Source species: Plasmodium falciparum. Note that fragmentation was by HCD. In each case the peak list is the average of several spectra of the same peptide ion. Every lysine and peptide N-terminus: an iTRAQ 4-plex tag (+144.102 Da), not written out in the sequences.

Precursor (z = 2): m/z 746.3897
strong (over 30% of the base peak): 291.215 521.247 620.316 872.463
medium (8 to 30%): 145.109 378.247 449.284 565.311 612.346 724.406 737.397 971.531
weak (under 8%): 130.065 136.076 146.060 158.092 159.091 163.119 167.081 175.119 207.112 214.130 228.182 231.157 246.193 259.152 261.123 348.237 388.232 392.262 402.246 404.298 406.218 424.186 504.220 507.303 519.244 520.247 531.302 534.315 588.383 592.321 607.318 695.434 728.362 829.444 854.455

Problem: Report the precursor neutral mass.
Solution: Subtract 1.00728 from the m/z and multiply the result by 2: 1490.765 Da.

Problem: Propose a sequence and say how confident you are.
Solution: NFDVPYYASK
ID confidence: firm
Other candidates: none

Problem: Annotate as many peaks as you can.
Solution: 521.25 -> b3, 872.46 -> y6, 291.22 -> y1, 620.32 -> b4, 378.25 -> y2, 449.28 -> y3, 612.35 -> y4, 145.11 -> tag ion, 971.53 -> y7, 259.15 -> b1, 136.08 -> imm(Y), 592.32 -> a4, 261.12 -> internal PY, 406.22 -> b2, 504.22 -> b3-NH3, 854.46 -> y6-H2O, 424.19 -> internal PYY, 231.16 -> a1